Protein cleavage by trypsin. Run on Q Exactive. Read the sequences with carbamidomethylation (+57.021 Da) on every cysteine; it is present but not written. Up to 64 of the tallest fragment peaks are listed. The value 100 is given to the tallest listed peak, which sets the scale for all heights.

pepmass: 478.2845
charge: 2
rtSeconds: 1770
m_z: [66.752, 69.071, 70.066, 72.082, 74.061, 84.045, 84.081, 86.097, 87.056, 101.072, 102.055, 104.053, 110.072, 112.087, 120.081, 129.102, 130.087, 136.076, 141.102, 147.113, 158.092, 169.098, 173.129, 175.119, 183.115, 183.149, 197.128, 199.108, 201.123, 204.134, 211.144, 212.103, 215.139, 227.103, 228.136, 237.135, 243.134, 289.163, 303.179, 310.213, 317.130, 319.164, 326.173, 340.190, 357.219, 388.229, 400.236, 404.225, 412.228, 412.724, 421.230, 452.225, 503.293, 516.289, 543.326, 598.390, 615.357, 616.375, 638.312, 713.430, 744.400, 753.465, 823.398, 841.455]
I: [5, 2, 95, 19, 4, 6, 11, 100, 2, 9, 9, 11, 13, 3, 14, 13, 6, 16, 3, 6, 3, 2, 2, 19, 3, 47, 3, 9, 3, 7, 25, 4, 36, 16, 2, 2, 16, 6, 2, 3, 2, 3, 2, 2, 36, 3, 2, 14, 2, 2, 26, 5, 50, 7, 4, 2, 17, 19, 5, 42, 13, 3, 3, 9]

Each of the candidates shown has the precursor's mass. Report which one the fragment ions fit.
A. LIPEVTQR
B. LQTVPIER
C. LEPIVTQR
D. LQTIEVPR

Pick C, LEPIVTQR. b and y ions matched to peaks: 4 for A, 1 for B, 9 for C and 1 for D.

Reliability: very strong, 99%
Assigned peaks:
175.119,y1 +R
303.179,y2 +Q
404.225,y3 +T
503.293,y4 +V
616.375,y5 +I
713.430,y6 +P
357.219,y6 2+
243.134,b2 +LE
340.190,b3 +P
158.092,y1-NH3
215.139,a2
173.129,int VT-CO
183.149,int PI-CO
199.108,int EP-CO
201.123,int VT
211.144,int PI
227.103,int EP
310.213,int PIV
70.066,immonium P
72.082,immonium V
74.061,immonium T
84.045,immonium E-H2O
86.097,immonium L/I
101.072,immonium Q
102.055,immonium E
112.087,immonium R-NH3